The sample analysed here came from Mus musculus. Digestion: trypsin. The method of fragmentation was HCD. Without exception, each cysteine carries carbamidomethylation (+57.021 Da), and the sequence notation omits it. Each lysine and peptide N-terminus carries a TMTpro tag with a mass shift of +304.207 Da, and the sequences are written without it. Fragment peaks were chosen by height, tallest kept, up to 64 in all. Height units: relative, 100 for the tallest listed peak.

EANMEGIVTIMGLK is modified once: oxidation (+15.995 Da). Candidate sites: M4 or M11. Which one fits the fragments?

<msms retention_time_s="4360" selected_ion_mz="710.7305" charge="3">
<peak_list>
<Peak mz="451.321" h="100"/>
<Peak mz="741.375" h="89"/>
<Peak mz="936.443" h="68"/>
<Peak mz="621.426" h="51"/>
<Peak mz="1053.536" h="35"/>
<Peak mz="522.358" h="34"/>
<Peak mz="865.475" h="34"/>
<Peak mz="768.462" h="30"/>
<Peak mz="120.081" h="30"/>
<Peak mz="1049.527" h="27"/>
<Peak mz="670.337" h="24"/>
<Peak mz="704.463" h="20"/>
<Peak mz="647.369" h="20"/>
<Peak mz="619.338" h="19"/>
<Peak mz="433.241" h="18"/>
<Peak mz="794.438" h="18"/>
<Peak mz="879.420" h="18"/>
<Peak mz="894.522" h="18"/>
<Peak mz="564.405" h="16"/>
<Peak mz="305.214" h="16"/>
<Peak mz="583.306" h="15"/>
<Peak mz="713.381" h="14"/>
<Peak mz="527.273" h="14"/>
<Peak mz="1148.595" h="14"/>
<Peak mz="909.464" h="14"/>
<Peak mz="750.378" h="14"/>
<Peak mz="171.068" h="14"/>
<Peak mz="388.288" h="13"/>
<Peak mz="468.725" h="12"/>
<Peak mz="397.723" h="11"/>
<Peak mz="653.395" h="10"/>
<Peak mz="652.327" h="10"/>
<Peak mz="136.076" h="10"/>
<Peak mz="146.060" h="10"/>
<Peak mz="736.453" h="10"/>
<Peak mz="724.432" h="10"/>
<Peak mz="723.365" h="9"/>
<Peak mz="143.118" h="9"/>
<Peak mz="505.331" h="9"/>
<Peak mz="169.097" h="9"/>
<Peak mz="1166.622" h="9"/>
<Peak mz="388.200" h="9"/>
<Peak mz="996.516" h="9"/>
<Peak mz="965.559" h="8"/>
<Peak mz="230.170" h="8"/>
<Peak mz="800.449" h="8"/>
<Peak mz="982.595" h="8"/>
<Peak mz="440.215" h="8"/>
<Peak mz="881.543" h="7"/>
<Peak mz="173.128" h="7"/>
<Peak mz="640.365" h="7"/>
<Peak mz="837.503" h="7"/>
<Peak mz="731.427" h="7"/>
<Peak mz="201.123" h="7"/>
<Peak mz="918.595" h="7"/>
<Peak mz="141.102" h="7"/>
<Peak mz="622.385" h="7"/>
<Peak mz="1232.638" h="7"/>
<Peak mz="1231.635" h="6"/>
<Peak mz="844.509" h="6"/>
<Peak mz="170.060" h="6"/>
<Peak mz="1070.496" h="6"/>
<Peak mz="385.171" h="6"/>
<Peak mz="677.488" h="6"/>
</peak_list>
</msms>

Modification at M11 explains y4 at 768.462, b6 at 936.443 and b7 at 1049.527; modification at M4 does not. Assigned site M11: EANMEGIVTIM[Oxidation]GLK.

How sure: near certain, 99%
Marked peaks: whole tag at 305.214 | y1 at 451.321 | y2 at 564.405 | b3 at 619.338 | y3 at 621.426 | y4-CH4SO at 704.463 | b4 at 750.378 | y4 at 768.462 | b5 at 879.420 | y5 at 881.543 | y6-CH4SO at 918.595 | b6 at 936.443 | y6-NH3 at 965.559 | y6 at 982.595 | b7 at 1049.527 | b8 at 1148.595 | b9-H2O at 1231.635 | b9-H2O iso1 at 1232.638